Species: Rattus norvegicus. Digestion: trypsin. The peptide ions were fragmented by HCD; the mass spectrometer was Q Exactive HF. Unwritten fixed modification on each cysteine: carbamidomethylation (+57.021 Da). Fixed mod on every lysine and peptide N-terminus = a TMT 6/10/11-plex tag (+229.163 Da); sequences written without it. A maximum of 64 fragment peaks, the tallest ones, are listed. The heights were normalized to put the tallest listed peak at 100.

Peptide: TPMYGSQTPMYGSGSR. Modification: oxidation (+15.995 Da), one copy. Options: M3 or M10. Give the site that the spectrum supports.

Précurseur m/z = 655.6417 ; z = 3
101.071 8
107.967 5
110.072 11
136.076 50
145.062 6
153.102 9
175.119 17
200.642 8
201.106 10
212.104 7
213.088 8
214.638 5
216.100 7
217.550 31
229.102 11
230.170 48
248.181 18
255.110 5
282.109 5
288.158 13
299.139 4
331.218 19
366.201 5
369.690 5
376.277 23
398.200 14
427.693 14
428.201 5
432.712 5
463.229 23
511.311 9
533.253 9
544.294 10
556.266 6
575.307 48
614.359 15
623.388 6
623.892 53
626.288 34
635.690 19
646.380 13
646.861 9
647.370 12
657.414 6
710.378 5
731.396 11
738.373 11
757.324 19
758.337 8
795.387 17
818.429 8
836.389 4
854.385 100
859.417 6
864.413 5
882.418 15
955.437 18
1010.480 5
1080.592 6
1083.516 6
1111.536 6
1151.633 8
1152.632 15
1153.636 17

The peptide is TPM(+15.99)YGSQTPMYGSGSR, with the modification on M3. ion(s): b3 at 575.307, y7 at 757.324 and y8 at 854.385 | fits: M3 | does not fit: M10.

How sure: confident
Labelled peaks:
101.07  Imm-Q
136.08  Imm-Y
145.06  internal GS
175.12  y1
201.11  internal PM-CO
216.10  internal SQ
229.10  internal PM
230.17  cleaved tag
331.22  b1
427.69  y8²⁺
463.23  y5
511.31  b3-CH4SO
533.25  y10-H2O²⁺
575.31  b3
626.29  y6
710.38  a4
731.40  b5-CH4SO
738.37  b4
757.32  y7
795.39  b5
818.43  b6-CH4SO
854.39  y8
864.41  b6-H2O
882.42  b6
955.44  y9
1010.48  b7
1111.54  b8